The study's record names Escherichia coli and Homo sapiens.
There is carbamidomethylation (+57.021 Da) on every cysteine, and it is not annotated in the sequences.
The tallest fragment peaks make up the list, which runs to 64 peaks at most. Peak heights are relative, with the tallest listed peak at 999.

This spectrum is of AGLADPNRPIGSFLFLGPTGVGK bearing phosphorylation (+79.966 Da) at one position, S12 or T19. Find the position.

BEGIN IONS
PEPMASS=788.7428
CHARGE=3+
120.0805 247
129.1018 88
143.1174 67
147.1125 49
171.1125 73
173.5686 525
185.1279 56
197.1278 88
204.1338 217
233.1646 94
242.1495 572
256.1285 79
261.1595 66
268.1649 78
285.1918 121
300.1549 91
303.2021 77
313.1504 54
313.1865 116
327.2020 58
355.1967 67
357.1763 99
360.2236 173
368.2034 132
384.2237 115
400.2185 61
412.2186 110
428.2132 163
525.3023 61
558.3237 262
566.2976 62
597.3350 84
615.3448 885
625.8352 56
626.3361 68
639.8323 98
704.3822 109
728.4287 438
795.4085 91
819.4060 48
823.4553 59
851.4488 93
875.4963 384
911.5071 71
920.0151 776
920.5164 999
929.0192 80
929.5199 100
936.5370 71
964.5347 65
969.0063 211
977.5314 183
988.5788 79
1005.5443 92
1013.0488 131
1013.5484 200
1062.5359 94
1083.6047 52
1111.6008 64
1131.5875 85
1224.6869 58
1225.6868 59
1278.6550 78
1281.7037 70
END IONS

The site is S12: AGLADPNRPIGS(ph)FLFLGPTGVGK. Localization to S12 is in line with y7 at 615.3448, y8 at 728.4287 and y9 at 875.4963; localization to T19 is not.

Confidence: 99%
Fragment assignments:
920.5164	y18-H3PO4²⁺ isotope
615.3448	y7
920.0151	y18-H3PO4²⁺
242.1495	b3
728.4287	y8
875.4963	y9
558.3237	y6
120.0805	imm F
204.1338	y2
969.0063	y18²⁺
1013.5484	y20-H3PO4²⁺ isotope
977.5314	y19-H3PO4²⁺
360.2236	y4
428.2132	b5
368.2034	internal PNR
1013.0488	y20-H3PO4²⁺
285.1918	y3-H2O
313.1865	b4
412.2186	internal PTGVG
357.1763	internal GLAD
639.8323	b13-H3PO4²⁺
233.1646	internal FL-CO
1005.5443	b10
300.1549	internal LAD
795.4085	b8
129.1018	y1-H2O
1131.5875	b12-H3PO4
597.3350	y7-H2O
988.5788	y10
256.1285	internal GPT
268.1649	internal PIG
1278.6550	b13-H3PO4
303.2021	y3
171.1125	internal GL
143.1174	internal GL-CO
355.1967	internal PTGV
261.1595	internal FL
566.2976	b12-H3PO4²⁺
400.2185	a5
185.1279	internal LA
313.1504	internal GPTG
147.1125	y1